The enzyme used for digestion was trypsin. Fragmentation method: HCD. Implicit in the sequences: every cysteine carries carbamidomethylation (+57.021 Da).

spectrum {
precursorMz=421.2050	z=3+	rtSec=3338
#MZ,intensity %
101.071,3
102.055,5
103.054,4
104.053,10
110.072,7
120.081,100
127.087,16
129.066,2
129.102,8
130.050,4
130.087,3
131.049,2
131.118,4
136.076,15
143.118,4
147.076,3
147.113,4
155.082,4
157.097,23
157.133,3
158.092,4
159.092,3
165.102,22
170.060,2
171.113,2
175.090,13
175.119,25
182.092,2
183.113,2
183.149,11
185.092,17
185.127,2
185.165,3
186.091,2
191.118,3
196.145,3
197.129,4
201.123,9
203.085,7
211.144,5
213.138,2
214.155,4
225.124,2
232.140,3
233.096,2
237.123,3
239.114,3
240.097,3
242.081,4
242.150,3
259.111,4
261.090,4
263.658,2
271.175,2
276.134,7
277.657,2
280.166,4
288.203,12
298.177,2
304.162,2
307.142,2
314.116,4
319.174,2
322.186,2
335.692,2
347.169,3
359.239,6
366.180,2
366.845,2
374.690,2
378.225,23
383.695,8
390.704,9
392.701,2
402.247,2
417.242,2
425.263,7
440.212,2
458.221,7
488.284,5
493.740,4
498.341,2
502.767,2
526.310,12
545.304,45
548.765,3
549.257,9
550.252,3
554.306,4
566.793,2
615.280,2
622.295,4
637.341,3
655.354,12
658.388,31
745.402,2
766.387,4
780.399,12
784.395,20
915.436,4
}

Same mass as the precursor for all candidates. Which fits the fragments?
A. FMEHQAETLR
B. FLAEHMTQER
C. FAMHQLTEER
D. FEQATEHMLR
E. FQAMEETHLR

E = FQAMEETHLR. b and y ions that find a matching peak: 2 for A, 2 for B, 3 for C, 2 for D and 14 for E.

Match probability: 99%
Fragment assignments:
101.071,immonium Q
102.055,immonium E
104.053,immonium M
110.072,immonium H
120.081,immonium F
158.092,y1-NH3
175.119,y1
213.138,y3²⁺
259.111,b2-NH3
263.658,y4²⁺
271.175,y2-NH3
276.134,b2
288.203,y2
319.174,a3
347.169,b3
383.695,y6-H2O²⁺
392.701,y6²⁺
425.263,y3
458.221,y7²⁺
493.740,y8²⁺
526.310,y4
548.765,y9-H2O²⁺
549.257,y9-NH3²⁺
637.341,y5-H2O
655.354,y5
766.387,y6-H2O
784.395,y6
915.436,y7